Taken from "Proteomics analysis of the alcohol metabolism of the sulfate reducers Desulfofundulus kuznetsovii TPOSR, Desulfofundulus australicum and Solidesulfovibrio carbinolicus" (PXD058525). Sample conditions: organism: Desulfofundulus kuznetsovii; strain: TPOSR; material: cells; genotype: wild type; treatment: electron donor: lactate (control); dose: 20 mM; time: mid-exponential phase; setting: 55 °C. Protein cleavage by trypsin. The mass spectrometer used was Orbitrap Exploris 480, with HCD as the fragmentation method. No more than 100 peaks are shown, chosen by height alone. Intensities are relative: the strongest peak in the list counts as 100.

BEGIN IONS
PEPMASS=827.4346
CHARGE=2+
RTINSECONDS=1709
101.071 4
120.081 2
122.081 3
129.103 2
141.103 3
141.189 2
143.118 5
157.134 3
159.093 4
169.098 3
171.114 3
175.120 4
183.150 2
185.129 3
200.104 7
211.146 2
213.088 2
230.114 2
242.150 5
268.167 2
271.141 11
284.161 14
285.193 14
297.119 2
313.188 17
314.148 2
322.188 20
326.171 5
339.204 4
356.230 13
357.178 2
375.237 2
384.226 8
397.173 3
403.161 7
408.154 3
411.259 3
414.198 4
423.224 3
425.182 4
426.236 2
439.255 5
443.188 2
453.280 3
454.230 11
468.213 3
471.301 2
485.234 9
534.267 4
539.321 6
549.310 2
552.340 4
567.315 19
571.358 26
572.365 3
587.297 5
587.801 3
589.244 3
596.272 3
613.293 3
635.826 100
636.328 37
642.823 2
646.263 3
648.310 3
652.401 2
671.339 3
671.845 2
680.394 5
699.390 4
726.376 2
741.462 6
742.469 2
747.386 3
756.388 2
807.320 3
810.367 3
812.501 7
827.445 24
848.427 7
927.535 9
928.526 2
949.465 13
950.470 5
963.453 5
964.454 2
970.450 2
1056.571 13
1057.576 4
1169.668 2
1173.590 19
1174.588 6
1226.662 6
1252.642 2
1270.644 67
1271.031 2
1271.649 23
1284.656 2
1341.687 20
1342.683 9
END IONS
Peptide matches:
#1 AAGIAPPLDTVNPDFR (firm, 99%)
PTMs: none
Theoretical neutral mass: 1652.8522 Da
Error: +1.5 ppm
Intensity explained: 60%
Bond coverage: 12 of 15
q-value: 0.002
Residues whose order the peaks leave open: P7-L8, P13-D14
Peak assignments:
imm. F	120.081
AP-CO internal	141.103
GI-CO internal	143.118
IA-CO internal	157.134
AP internal	169.098
GI internal	171.114
y1	175.120
PL-CO internal	183.150
IA internal	185.129
b3	200.104
PL internal	211.146
PD internal	213.088
AGI internal	242.150
a4	285.193
b4	313.188
y2	322.188
PLD internal	326.171
GIAP internal	339.204
a5	356.230
b5	384.226
PPLD internal	423.224
y4	534.267
y10^2	587.297
y10^2+i	587.801
y11^2	635.826
y11^2+i	636.328
y5	648.310
y12^2	671.339
y12^2+i	671.845
y6	747.386
y14^2	756.388
y7	848.427
y8	963.453
y8+i	964.454
y10	1173.590
y10+i	1174.588
y11-H2O	1252.642
y11	1270.644
y11+i	1271.649
y12	1341.687
y12+i	1342.683